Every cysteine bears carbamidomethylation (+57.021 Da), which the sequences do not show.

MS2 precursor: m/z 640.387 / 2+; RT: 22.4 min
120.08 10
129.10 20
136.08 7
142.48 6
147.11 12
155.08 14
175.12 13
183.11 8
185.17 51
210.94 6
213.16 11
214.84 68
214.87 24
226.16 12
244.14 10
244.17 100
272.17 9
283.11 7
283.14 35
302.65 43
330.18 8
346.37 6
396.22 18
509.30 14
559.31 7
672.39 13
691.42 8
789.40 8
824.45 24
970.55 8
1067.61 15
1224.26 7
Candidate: IVPGQLLTVDPK 99%
Monoisotopic mass: 1278.7547 Da; Share of listed intensity explained: 52%; Bond coverage: 6 of 11; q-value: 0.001; Protein: DNA damage-binding protein 1 (LOC100843379, I1HX09); Protein's organism: Brachypodium distachyon
Interpreted peaks: {"129.10": "y1-H2O", "147.11": "y1", "185.17": "a2", "213.16": "b2", "226.16": "y2-H2O", "244.17": "y2", "283.14": "internal PGQ", "396.22": "internal PGQL", "509.30": "internal PGQLL", "559.31": "y5", "672.39": "y6", "970.55": "y9", "1067.61": "y10"}

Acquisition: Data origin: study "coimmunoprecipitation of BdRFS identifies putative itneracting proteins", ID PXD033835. Sample organism: Brachypodium distachyon. Experimental condition: material: leaf; health: healthy; extract: co-immunoprecipitation eluate, in-gel trypsin digest. Proteolysis was carried out with trypsin. Fragment spectra were generated by HCD and measured on Q Exactive HF.